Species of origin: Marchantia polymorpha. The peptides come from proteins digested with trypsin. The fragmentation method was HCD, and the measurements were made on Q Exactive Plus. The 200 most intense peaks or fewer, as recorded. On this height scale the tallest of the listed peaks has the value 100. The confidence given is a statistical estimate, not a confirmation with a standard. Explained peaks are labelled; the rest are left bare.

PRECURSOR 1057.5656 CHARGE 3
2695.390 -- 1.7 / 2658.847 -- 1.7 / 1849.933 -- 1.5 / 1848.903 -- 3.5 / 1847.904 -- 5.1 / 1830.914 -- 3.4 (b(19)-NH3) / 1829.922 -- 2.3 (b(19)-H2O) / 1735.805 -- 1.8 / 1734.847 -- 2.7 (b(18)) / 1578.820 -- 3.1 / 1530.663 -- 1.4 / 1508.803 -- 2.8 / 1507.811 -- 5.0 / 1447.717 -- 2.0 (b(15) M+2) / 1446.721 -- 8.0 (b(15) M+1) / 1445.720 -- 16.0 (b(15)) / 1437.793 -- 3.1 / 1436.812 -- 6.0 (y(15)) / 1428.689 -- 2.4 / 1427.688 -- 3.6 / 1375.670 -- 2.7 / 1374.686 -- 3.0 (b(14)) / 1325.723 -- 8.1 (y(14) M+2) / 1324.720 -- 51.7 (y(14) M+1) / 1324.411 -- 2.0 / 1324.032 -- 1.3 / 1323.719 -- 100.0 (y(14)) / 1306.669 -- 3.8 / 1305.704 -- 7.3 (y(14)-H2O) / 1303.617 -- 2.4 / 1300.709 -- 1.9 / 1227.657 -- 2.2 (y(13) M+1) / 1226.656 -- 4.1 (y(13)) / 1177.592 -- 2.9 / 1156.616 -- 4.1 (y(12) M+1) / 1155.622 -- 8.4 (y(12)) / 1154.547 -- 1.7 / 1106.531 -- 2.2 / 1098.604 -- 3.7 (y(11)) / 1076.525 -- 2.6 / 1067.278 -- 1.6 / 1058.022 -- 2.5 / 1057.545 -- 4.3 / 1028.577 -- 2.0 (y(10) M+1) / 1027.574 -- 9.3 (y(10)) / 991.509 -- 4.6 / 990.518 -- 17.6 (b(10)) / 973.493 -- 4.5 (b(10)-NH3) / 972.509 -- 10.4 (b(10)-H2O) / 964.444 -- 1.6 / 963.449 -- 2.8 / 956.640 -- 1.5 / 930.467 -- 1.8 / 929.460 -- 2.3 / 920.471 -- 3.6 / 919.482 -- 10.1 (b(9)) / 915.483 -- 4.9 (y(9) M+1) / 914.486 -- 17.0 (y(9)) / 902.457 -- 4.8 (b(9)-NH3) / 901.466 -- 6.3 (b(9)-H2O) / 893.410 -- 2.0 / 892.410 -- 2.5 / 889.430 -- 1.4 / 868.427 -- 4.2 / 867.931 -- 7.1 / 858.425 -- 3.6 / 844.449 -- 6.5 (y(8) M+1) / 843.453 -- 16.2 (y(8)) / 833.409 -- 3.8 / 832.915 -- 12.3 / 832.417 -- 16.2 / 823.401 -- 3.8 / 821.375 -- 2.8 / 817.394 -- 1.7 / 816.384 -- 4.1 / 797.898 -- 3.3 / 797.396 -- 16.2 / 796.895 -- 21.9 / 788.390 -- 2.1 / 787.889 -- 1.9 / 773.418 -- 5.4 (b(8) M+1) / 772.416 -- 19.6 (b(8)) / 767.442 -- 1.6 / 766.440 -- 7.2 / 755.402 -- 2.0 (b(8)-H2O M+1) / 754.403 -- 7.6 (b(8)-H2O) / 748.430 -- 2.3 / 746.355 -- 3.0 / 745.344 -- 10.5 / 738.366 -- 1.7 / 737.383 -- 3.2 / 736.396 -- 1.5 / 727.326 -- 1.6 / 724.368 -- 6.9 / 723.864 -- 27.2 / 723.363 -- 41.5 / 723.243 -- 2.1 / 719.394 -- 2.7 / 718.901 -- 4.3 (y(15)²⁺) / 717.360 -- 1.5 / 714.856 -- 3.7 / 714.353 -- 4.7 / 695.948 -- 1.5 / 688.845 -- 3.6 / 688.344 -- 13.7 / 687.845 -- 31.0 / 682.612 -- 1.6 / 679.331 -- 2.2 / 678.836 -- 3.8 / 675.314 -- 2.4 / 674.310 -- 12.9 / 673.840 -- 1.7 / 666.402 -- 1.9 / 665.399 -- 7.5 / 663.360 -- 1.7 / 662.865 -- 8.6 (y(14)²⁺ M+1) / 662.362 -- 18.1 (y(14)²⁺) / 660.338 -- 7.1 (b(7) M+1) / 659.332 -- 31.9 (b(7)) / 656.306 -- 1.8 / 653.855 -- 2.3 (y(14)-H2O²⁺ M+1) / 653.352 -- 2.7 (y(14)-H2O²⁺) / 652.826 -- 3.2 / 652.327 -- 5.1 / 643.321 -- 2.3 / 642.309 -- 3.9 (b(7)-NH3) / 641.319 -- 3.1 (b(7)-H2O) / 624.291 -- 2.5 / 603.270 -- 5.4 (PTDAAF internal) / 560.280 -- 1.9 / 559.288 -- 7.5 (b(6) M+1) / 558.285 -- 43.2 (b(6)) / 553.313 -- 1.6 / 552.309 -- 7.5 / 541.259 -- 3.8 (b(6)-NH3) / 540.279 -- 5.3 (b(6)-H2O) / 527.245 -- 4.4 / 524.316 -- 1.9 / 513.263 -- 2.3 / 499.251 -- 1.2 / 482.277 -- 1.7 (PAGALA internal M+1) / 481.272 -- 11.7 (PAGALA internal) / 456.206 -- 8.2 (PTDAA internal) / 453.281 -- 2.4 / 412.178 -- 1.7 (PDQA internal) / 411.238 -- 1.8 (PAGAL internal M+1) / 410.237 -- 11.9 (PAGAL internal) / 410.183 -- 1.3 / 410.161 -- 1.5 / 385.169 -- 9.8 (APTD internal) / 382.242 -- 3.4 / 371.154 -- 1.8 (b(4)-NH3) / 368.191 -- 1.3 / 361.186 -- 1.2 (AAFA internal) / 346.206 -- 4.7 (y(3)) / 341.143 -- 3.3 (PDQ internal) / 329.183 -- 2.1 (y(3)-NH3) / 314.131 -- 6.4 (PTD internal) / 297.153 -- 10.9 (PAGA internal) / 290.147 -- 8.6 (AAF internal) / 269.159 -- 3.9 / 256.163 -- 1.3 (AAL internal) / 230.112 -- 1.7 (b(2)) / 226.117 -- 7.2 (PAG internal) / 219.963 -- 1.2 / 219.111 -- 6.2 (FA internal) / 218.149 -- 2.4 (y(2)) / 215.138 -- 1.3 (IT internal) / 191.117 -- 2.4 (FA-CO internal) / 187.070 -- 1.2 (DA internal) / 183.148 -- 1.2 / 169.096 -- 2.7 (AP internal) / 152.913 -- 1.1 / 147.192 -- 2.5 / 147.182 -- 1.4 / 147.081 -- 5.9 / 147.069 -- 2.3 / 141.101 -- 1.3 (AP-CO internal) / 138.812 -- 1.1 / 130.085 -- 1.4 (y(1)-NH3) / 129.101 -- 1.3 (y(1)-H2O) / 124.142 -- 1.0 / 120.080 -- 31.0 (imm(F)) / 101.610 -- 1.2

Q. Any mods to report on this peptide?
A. Modifications to report: none.

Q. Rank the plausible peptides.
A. QTGTGITIFAPTDAAFAALPAGALAALTPDQAK
How sure: near certain, 99%
Alternative assignments: none

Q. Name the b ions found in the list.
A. b2, b6, b7, b8, b9, b10, b14, b15 and b18.